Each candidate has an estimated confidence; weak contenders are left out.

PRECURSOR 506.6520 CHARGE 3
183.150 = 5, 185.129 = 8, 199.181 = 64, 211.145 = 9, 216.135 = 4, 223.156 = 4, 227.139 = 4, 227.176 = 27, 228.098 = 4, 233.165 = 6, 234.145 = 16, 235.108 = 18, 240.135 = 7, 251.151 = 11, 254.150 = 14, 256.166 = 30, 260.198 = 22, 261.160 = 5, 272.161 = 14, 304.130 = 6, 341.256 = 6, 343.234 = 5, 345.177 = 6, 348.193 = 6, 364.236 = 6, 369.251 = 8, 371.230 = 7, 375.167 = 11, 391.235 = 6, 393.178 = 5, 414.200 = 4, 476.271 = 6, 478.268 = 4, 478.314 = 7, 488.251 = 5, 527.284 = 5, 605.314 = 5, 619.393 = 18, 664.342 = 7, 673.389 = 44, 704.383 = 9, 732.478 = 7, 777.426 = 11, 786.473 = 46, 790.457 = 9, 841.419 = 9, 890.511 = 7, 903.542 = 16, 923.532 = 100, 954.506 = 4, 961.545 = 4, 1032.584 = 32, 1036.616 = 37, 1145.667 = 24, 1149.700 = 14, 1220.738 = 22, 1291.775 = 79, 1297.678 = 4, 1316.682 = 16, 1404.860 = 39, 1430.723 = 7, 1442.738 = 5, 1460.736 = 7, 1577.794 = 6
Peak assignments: int. LA = 185.129; a2 = 199.181; int. LH-CO = 223.156; b2 = 227.176; int. LH = 251.151; int. LAA = 256.166; y2 = 260.198; a4 = 341.256; int. LLH = 364.236; b4 = 369.251; y3-H2O = 371.230; int. GNIE = 414.200; y6 = 673.389; b7 = 732.478; y7 = 786.473; y8 = 923.532; y9 = 1036.616; y10 = 1149.700; y11 = 1220.738; y12 = 1291.775; y13 = 1404.860
Candidate: ILAALLHIGNIEIK (prob. 99%)
PTMs: none; Chemical formula: C71H124N18O18; Calculated mass: 1516.9341 Da; Matched intensity: 61%; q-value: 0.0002; Source protein: Myosin-2 (MYO2, P19524); Protein's organism: Saccharomyces cerevisiae; Observed mass: 1516.934 Da; Order not shown by the fragments: G9-E12, I13-K14

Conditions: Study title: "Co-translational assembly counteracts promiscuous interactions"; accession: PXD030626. Sampled organism(s): Saccharomyces cerevisiae. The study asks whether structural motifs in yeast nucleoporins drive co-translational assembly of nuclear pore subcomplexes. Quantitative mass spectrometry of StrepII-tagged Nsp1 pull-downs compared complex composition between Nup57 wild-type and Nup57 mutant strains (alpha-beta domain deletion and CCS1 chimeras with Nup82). Digested with trypsin. For these measurements the instrument was Orbitrap Fusion Lumos. The software merged each recognised isotope cluster into one peak at charge 1.